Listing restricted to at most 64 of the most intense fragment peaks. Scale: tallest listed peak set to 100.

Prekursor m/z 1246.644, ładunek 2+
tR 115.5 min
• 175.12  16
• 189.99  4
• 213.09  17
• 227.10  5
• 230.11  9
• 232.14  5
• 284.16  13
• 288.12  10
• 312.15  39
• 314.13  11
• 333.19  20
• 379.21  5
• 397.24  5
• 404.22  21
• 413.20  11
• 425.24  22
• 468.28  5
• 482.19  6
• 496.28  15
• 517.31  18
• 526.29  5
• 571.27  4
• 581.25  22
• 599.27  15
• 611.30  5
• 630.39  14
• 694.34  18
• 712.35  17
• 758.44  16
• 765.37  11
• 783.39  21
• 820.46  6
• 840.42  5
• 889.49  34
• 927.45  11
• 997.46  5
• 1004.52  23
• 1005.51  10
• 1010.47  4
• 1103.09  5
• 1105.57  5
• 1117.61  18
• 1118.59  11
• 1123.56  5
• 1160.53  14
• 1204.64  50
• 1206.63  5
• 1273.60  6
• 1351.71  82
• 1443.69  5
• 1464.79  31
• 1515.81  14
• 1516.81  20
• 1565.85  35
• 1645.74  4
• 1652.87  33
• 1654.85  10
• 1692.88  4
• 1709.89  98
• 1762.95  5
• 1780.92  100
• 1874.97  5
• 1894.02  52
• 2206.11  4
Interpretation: GETPDVLAGSTIFSLDMGALLAGTR - confident, 99%
Calculated monoisotopic mass: 2491.2628 Da | Protein: ATP-dependent Clp protease, ATP-binding subunit clpA (Pden_3812, A1B8N4)
Annotated peaks: y1 at 175.12 | internal PD at 213.09 | internal AGT at 230.11 | b3 at 288.12 | internal PDV at 312.15 | internal TPD at 314.13 | y3 at 333.19 | y4 at 404.22 | internal TPDV at 413.20 | internal PDVL at 425.24 | b5-H2O at 482.19 | internal PDVLA at 496.28 | y5 at 517.31 | a6 at 571.27 | b6-H2O at 581.25 | b6 at 599.27 | y6 at 630.39 | b7-H2O at 694.34 | b7 at 712.35 | b8-H2O at 765.37 | b8 at 783.39 | b9 at 840.42 | y9 at 889.49 | b10 at 927.45 | y10 at 1004.52 | b11-H2O at 1010.47 | y22(2+) at 1103.09 | y11 at 1117.61 | b12-H2O at 1123.56 | y12 at 1204.64 | y13 at 1351.71 | y14 at 1464.79 | y15 at 1565.85 | y16 at 1652.87 | y17-NH3 at 1692.88 | y17 at 1709.89 | y18 at 1780.92 | y19 at 1894.02

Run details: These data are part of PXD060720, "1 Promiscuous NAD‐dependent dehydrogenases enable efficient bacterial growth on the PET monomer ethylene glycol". The sample under study is from Paracoccus denitrificans SD1. Recorded for this sample: material: cells. Digestion: trypsin. Setup: Orbitrap Exploris 480, HCD.